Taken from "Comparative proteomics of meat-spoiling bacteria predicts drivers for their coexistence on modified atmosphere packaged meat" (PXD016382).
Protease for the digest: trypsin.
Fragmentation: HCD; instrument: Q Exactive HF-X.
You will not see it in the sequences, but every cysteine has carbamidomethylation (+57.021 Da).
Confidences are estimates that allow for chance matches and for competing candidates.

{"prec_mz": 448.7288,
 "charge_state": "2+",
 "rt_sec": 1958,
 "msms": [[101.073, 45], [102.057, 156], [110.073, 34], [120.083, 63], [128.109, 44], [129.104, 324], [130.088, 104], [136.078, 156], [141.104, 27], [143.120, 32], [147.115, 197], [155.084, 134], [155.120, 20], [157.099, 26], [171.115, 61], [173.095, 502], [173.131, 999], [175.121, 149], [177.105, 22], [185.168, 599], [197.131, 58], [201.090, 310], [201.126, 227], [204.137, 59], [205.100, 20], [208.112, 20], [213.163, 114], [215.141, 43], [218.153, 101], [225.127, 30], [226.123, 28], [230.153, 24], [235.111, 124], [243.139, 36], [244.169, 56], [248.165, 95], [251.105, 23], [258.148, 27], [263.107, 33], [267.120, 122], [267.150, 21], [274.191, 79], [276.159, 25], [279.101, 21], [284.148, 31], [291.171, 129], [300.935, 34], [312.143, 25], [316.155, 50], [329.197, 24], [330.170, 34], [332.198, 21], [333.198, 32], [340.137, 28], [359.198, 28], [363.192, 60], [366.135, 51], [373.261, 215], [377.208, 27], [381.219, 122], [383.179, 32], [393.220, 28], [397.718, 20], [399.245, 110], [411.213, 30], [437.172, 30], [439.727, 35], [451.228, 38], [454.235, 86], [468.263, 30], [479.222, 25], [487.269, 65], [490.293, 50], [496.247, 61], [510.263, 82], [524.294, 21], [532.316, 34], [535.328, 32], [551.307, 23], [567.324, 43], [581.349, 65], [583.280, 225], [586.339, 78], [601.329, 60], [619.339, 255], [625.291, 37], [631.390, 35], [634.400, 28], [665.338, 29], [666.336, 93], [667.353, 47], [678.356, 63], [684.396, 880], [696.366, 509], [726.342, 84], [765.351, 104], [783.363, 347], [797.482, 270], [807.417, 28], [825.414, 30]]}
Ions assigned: immonium E (102.057), immonium F (120.083), y1-H2O+ (129.104), y1-NH3+ (130.088), a2+ (143.120), y1+ (147.115), b2+ (171.115), a3+ (244.169), y2-H2O+ (258.148), y2+ (276.159), y3+ (363.192), y7-H2O++ (383.179), precursor-H2O++ (439.727), y4+ (510.263), y5+ (625.291), y6+ (726.342), y7-H2O+ (765.351), y7+ (783.363)
Candidate: IGTDFSEK
Confidence in the match: strong, 90%
Modified residues: none; Theoretical neutral mass: 895.4287 Da; Precursor error: +16.0 ppm; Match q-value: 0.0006